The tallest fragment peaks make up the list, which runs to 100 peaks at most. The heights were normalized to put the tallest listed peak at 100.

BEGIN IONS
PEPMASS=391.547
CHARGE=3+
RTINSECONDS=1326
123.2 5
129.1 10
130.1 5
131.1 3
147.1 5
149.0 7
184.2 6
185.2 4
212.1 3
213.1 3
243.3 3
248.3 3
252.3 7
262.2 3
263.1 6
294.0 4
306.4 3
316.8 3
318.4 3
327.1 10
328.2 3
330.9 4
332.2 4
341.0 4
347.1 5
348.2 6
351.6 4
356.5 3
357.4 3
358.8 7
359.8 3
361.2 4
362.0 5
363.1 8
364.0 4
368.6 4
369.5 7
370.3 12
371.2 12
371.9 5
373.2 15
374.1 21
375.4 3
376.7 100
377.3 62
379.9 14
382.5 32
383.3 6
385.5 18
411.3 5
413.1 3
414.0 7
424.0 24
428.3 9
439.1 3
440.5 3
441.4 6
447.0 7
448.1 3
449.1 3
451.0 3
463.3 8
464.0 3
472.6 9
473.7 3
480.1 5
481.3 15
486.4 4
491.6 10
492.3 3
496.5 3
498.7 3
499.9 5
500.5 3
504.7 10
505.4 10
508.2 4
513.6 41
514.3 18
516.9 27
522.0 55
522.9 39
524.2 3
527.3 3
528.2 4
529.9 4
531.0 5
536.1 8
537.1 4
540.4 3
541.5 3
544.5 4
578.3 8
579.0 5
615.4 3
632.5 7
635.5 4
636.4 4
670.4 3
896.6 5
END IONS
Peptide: QTPVSVNEKK(carb), weak; alternatively QTPVSVNEK(carb)K, weak
From protein: UPF0302 protein YpiB (ypiB, P54390)
Organism: Bacillus subtilis
Neutral mass: 1171.619 Da
Ion assignments for the leading candidate: y6++ at 374.1; y7++ at 424.0; y8++ at 472.6; b3 at 327.1; b8++ at 428.3; y8-H2O++ at 463.3; precursor-H2O+++ at 385.5

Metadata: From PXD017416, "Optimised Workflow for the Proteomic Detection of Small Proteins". The sample originates from Bacillus subtilis subsp. subtilis str. 168. The sample: strain: 168 trp+; material: cells; extract: Lys-C digest; method: LTQ Orbitrap Elite, CID. Fragmentation method: CID. Expect fragment mass errors of up to 0.5 m/z.